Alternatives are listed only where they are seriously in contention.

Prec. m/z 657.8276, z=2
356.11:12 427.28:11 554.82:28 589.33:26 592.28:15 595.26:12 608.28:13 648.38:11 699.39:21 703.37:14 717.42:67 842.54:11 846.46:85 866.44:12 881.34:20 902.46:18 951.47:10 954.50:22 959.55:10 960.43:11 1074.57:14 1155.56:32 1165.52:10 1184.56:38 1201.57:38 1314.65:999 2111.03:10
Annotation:
| m/z | ion |
|---|---|
| 589.33 | y5 |
| 717.42 | y6 +K |
| 846.46 | y7 +E |
| 959.55 | y8 +L |
| 1074.57 | y9 +D |
| 356.11 | b3 +(pyro)-QED |
| 592.28 | b10^2+ |
| 1314.65 | prec |
Putative IDs:
  (pyro)-QEDLEKTRAEL	firm, 99%
Mods: cyclisation to pyroglutamate on the N-terminus; Chemical formula: C55H91N15O22; Bond coverage: 6 of 10; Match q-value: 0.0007; Protein: Moesin (MSN, P26038); Residues: 453-463; Taxon: Homo sapiens; Neutral mass: 1313.641 Da

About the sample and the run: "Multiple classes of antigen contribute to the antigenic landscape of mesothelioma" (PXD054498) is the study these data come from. The sample was prepared from Homo sapiens. Conditions of this sample: material: pleural effusion cells; clinical group: epithelioid malignant pleural mesothelioma; extract: HLA class I peptides (W6/32 immunoprecipitation). Was there a digestion step? No, the peptides were measured without protease treatment. Tandem mass spectra were obtained on Bruker Daltonics timsTOF series.